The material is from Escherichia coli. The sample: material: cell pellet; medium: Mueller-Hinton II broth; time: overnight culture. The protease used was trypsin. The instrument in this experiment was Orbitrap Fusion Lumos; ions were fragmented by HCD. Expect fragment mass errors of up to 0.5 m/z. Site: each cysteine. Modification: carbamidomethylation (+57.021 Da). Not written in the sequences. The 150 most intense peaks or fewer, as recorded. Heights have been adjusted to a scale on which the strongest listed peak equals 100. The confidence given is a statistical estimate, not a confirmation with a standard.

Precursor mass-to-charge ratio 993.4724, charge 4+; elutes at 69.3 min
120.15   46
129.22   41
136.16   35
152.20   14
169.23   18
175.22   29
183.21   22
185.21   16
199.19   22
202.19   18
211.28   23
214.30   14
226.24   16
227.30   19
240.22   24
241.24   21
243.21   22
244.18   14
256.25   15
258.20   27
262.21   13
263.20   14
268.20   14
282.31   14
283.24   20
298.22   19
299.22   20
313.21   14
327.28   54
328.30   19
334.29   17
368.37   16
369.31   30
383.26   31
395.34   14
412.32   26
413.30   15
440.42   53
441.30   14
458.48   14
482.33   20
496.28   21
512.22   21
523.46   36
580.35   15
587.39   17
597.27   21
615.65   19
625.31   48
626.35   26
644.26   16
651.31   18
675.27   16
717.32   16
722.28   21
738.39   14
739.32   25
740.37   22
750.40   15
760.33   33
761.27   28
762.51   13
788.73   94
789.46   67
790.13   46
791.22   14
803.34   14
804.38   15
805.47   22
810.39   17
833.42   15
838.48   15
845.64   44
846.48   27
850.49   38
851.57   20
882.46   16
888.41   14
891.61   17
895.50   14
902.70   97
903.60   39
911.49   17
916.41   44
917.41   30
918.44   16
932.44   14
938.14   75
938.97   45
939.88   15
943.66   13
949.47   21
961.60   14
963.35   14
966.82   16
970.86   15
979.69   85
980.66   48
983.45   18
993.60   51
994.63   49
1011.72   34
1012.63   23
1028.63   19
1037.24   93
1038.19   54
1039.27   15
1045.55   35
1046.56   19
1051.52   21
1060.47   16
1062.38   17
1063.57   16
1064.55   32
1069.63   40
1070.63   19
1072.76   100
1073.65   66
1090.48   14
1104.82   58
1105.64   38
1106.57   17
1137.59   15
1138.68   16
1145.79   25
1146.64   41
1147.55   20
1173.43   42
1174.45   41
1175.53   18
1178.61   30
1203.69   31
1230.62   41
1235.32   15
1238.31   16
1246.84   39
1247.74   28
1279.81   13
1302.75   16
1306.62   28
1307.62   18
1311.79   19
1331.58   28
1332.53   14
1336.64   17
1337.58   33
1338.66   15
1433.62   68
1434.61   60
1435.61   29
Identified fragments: 175.22 y1+, 262.21 y2+, 739.32 y6+, 810.39 y7+, 911.49 y8+, 1306.62 y13+, 845.64 y17++, 902.70 y18++, 938.14 y19++, 1011.72 y20++, 1104.82 y22++, 1235.32 y24++, 496.28 b5+, 625.31 b6+, 916.41 b8+, 1045.55 b9+, 1173.43 b10+, 183.21 a2+, 120.15 Imm-F, 136.16 Imm-Y, 626.35 b6+ iso1, 917.41 b8+ iso1, 1046.56 b9+ iso1, 1307.62 y13+ iso1
Proposed sequence: LPLGDEYQEQLESNFADM(ox)ANIGGRPGGAITAGCFLSR [very high, 99%]
PTMs: oxidation on M18
Monoisotopic mass: 3969.8626 Da
Precursor error: -0.5 ppm
Cleavages seen: 17 of 36
Source protein: Cytosol aminopeptidase (pepA, P68768)
Residues: 420-456
Species: Escherichia coli
Measured neutral mass: 3969.860 Da
Residues whose order the peaks leave open: L1-D5, Y7-Q8, L11-S13, N14-F15, A16-D17, I21-R24, P25-I29, G32-L35